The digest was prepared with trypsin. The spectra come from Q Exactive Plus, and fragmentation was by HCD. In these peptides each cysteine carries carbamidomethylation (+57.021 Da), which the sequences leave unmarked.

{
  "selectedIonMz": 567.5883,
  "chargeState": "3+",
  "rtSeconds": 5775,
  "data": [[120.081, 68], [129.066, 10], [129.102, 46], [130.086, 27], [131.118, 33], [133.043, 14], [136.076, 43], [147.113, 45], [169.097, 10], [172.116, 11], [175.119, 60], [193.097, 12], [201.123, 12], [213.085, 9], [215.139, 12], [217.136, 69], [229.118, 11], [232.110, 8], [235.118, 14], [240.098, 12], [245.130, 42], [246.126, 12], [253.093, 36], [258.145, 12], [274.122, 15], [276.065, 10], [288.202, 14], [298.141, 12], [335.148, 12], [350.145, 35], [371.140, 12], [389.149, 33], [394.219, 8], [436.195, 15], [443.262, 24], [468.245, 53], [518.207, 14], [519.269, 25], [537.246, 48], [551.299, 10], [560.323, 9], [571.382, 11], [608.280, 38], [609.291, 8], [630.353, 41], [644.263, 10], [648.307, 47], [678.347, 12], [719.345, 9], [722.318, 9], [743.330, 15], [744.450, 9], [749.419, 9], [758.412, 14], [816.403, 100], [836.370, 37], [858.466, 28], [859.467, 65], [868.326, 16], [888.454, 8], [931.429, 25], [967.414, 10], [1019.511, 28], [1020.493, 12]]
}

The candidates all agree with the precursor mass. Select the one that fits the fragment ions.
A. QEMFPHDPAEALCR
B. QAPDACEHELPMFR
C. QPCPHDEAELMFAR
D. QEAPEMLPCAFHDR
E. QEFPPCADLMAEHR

A

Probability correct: 99%
Peak labels: {"175.119": "y1", "335.148": "y2", "519.269": "y4", "648.307": "y5", "719.345": "y6", "816.403": "y7", "931.429": "y8", "722.318": "y12^2", "389.149": "b3", "240.098": "b2-H2O", "371.140": "b3-H2O", "518.207": "b4-H2O", "868.326": "b7-NH3", "298.141": "int PAE", "350.145": "int PHD", "120.081": "immonium F", "133.043": "immonium C(cam)"}